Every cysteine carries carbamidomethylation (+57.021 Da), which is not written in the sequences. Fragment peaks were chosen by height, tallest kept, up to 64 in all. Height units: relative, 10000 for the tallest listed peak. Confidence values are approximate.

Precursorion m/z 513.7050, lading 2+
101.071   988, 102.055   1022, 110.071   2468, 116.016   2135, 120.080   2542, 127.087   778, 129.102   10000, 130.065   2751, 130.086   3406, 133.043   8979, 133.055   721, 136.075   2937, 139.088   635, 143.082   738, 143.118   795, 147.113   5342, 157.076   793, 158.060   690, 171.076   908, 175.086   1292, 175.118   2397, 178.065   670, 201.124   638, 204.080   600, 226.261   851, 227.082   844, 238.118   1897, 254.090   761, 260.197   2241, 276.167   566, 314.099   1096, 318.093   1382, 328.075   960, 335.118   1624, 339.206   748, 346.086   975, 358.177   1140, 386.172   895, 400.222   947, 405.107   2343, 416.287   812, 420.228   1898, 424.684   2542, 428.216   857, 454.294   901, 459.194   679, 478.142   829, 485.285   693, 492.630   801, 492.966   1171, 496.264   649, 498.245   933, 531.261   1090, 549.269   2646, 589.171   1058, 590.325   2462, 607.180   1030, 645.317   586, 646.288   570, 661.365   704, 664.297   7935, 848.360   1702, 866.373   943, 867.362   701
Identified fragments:
* 102.055 = imm E
* 129.102 = y1-H2O
* 130.086 = y1-NH3
* 133.043 = a1
* 147.113 = y1
* 260.197 = y2
* 335.118 = a2
* 405.107 = internal DEC
* 420.228 = y3
* 424.684 = y6-H2O++
* 478.142 = b3
* 531.261 = y4-H2O
* 549.269 = y4
* 589.171 = b4-H2O
* 607.180 = b4
* 646.288 = y5-H2O
* 664.297 = y5
* 848.360 = y6-H2O
* 866.373 = y6
First choice: CW(+15.99)DECLK (0.90)
Modifications: oxidation on W2; Molecular formula: C42H63N11O15S2; Theoretical neutral mass: 1025.3947 Da; Explained intensity: 53%; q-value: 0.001; Measured neutral mass: 1025.395 Da; Residues the ladder does not order: none

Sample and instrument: Proteolytic enzyme: trypsin. Data acquired on Orbitrap Exploris 480.